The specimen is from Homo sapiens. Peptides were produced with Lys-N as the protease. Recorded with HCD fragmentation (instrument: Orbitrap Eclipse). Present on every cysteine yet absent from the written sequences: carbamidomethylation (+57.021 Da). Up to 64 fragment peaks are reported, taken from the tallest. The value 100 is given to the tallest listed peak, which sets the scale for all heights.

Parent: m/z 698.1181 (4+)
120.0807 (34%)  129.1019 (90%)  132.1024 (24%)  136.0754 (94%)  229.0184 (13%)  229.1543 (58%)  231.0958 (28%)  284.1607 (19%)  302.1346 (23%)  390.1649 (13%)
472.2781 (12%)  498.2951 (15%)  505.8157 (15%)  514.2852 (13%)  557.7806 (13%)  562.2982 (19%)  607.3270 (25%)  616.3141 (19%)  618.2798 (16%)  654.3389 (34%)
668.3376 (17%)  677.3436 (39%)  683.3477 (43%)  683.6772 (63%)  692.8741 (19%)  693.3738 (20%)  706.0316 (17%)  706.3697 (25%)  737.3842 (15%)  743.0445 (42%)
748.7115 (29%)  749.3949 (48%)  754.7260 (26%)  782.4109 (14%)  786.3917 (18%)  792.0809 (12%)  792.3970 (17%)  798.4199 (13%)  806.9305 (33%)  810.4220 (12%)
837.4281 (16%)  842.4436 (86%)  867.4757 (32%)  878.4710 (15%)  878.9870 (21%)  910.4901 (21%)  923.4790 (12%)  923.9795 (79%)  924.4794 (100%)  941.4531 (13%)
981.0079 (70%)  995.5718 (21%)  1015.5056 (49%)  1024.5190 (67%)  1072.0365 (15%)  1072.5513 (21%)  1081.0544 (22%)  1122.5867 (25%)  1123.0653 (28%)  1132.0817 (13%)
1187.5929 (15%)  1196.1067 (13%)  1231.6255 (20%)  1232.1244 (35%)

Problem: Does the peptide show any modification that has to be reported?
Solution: None.

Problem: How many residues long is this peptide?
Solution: It has 24 residues.

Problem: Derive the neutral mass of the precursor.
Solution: Take the m/z, subtract 1.00728, multiply what remains by 4, and you get 2788.443 Da.

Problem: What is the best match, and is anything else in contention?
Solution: KIQFHNVKPEYLDAYNSLTEAVLP
Reliability: 0.99

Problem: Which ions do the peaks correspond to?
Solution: y2 at 229.15, b7 at 867.48, b8 at 995.57, b8(2+) at 498.30, b11(2+) at 692.87, b13(2+) at 806.93, b14(2+) at 842.44, b15(2+) at 923.98, b16(2+) at 981.01, b16(3+) at 654.34, b17(2+) at 1024.52, b17(3+) at 683.35, b18(2+) at 1081.05, b19(3+) at 754.73, b20(2+) at 1196.11, b21(2+) at 1231.63, b13-NH3(2+) at 798.42, b17-H2O(2+) at 1015.51, b18-NH3(2+) at 1072.55, b19-H2O(2+) at 1122.59, b19-NH3(2+) at 1123.07, b20-NH3(2+) at 1187.59, int TEA at 302.13, int PEY at 390.16, int PEYLD at 618.28, imm. F at 120.08, imm. Y at 136.08, b17(3+) iso1 at 683.68, b11(2+) iso1 at 693.37, b15(2+) iso1 at 924.48, b21(2+) iso1 at 1232.12

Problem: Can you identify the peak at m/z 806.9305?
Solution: Peak at m/z 806.9305, assigned b13(2+): the first 13 residues (KIQFHNVKPEYLD), charge 2+.